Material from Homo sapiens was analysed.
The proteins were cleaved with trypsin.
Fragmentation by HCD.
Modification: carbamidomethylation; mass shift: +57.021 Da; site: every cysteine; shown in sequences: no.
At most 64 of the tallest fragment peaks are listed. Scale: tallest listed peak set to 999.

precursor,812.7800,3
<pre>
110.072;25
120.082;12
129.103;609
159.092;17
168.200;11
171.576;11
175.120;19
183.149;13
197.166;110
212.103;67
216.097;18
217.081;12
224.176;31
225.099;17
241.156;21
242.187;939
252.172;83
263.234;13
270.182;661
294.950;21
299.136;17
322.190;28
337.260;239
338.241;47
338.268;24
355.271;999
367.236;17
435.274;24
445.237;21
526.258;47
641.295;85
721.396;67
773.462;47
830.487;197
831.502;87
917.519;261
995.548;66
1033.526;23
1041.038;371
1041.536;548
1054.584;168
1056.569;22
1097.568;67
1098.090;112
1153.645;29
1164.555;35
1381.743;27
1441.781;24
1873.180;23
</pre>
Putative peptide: IKIPNSGAVDWTVHSGPQLLFR with an M+1 precursor
Match confidence: 0.90
Theoretical neutral mass: 2434.3121 Da; From protein: Dual specificity mitogen-activated protein kinase kinase 5 (MAP2K5, Q13163); Order not shown by the fragments: I1-K2, P4-D10, W11-T12, P17-L19
Peak assignments: 110.072 = immonium H; 120.082 = immonium F; 159.092 = immonium W; 175.120 = y_1; 212.103 = int. PN; 216.097 = int. SGA; 224.176 = b_2-H2O; 225.099 = int. HS; 242.187 = b_2; 299.136 = int. PNS; 322.190 = y_2; 337.260 = b_3-H2O; 338.241 = b_3-NH3; 355.271 = b_3; 435.274 = y_3; 773.462 = y_6; 830.487 = y_7; 917.519 = y_8; 995.548 = b_10; 1041.038 = y_19^2; 1041.536 = y_19^2 13C; 1054.584 = y_9; 1097.568 = y_20^2; 1153.645 = y_10; 1381.743 = b_13